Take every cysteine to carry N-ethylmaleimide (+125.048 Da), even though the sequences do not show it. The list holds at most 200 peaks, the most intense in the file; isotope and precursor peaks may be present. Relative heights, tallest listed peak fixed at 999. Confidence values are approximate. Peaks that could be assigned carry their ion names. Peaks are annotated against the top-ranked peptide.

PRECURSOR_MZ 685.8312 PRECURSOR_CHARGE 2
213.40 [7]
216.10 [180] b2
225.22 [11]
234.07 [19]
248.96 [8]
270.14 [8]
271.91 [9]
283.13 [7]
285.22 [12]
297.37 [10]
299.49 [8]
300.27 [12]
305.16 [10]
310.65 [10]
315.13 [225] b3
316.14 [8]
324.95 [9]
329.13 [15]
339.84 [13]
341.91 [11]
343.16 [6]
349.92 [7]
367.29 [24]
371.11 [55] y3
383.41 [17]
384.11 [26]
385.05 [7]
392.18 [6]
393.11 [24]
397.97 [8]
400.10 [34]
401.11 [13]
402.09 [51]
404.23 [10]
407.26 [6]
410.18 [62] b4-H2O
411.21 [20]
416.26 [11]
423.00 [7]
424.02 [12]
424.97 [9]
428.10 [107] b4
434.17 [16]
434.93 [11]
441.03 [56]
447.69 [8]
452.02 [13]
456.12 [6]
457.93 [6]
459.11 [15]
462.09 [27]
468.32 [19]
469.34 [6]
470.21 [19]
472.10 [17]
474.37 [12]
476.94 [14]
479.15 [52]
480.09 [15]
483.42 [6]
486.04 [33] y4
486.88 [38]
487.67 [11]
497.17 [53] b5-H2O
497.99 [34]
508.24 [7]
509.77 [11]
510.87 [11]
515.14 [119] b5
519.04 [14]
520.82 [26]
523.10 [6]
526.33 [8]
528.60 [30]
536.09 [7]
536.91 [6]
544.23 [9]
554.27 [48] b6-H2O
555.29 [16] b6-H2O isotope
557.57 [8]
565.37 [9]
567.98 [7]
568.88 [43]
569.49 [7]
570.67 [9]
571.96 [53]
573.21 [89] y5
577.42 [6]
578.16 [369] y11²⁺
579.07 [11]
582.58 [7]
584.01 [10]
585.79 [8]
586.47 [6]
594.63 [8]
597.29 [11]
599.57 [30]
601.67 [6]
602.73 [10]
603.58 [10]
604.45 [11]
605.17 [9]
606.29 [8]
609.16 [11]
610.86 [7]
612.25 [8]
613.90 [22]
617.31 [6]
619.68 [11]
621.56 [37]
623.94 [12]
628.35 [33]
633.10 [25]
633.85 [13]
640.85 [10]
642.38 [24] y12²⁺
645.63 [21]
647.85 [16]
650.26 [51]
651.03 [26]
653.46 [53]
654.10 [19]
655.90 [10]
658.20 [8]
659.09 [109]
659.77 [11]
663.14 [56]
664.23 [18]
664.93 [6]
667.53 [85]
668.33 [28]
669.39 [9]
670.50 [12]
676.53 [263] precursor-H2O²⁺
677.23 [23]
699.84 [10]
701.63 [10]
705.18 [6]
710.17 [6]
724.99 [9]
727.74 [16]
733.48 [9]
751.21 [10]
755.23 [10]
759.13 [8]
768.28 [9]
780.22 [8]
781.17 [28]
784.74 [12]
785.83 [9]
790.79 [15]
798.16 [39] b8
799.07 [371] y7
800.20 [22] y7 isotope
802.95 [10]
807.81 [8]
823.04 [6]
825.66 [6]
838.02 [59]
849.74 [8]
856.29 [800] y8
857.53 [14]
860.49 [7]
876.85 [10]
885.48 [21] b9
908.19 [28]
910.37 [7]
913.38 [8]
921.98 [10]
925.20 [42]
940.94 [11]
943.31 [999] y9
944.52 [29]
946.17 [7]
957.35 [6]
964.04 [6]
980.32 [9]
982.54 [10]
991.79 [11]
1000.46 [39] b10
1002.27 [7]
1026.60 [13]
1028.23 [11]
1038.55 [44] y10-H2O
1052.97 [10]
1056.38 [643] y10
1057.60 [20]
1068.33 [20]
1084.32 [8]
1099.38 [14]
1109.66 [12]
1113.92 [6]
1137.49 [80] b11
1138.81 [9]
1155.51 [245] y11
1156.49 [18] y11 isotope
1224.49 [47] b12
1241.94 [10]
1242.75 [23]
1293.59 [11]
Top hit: SQVLSGPESDHSK
Reliability: firm
Formula: C56H91N17O23 | Calculated monoisotopic mass: 1369.6474 Da | Cleavages seen: 11 of 12 | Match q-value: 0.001 | Protein: Meprin A subunit beta (Mep1b, Q61847) | Neutral mass: 1369.648 Da | Residues the ladder does not order: P7-E8

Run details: The peptides result from digestion with trypsin. The mass spectrometer used was Orbitrap Fusion Lumos, with CID as the fragmentation method. Fragment m/z values are accurate only to about 0.5.